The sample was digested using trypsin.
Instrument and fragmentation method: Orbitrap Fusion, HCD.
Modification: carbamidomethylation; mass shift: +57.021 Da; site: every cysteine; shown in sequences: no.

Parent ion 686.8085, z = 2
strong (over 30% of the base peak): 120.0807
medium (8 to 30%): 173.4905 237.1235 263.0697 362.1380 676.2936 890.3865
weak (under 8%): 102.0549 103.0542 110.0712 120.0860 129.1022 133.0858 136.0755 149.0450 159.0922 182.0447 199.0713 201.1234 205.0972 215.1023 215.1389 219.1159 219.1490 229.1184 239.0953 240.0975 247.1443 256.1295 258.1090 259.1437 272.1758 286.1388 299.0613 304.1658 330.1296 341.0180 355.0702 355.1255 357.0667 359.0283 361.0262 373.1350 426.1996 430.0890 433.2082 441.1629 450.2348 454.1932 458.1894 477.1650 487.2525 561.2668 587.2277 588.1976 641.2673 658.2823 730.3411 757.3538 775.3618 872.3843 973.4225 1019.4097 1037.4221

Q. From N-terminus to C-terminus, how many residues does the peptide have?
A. It has 12 residues.

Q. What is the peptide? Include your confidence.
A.
1. FGVEQDVDM[Oxidation]VFA 99%

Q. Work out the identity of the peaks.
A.
- 237.1235: y2
- 205.0972: b2
- 304.1658: b3
- 433.2082: b4
- 561.2668: b5
- 676.2936: b6
- 775.3618: b7
- 890.3865: b8
- 1037.4221: b9
- 658.2823: b6-H2O
- 757.3538: b7-H2O
- 872.3843: b8-H2O
- 973.4225: b9-CH4SO
- 1019.4097: b9-H2O
- 201.1234: int. VE-CO
- 215.1023: int. DV
- 219.1490: int. VF-CO
- 229.1184: int. VE
- 240.0975: int. EQ-H2O
- 247.1443: int. VF
- 258.1090: int. EQ
- 263.0697: int. DM[Oxidation]
- 286.1388: int. GVE
- 330.1296: int. DVD
- 355.1255: int. EQD-H2O
- 362.1380: int. VDM[Oxidation]
- 373.1350: int. EQD
- 458.1894: int. QDVD
- 477.1650: int. DVDM[Oxidation]
- 102.0549: immonium E
- 120.0807: immonium F

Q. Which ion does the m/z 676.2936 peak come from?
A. The ion observed at m/z 676.2936 is b6. It represents the first 6 residues (FGVEQD), charge 1+.

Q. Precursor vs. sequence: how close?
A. Calculated m/z: 686.8081; error: +0.6 ppm.

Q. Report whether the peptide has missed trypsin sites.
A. It has none.

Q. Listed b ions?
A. b2, b3, b4, b5, b6, b7, b8 and b9.